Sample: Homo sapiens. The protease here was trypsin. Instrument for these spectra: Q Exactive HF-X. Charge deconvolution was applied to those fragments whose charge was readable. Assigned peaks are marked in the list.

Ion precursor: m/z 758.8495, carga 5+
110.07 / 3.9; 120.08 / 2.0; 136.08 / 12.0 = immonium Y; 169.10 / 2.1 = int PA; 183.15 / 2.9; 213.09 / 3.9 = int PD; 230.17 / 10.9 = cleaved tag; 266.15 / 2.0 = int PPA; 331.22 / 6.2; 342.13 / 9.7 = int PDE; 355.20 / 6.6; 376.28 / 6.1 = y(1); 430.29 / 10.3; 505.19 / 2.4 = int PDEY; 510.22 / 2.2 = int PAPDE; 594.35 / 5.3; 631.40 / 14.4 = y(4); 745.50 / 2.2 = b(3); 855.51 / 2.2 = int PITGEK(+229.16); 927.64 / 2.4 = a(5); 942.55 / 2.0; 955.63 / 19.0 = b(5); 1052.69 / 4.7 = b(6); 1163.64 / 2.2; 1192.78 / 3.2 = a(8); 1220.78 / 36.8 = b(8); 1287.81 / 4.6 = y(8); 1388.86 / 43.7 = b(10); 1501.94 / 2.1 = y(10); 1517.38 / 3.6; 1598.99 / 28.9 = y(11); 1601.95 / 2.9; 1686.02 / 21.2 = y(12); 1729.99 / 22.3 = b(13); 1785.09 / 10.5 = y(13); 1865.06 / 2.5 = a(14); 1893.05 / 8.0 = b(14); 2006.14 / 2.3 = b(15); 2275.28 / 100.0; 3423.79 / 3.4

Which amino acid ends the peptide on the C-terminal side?
K (lysine).

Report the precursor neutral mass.
3789.211 Da, obtained as 5 × (m/z − 1.00728).

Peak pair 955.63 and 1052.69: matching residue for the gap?
They sit 97.06 apart, and that matches proline (P) (residue mass 97.05).

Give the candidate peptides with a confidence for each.
(+229.16)-ASK(+229.16)PLPPAPAPDEYLVSPITGEK(+229.16)IPASK(+229.16), 98%

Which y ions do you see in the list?
y1, y4, y8, y10, y11, y12 and y13.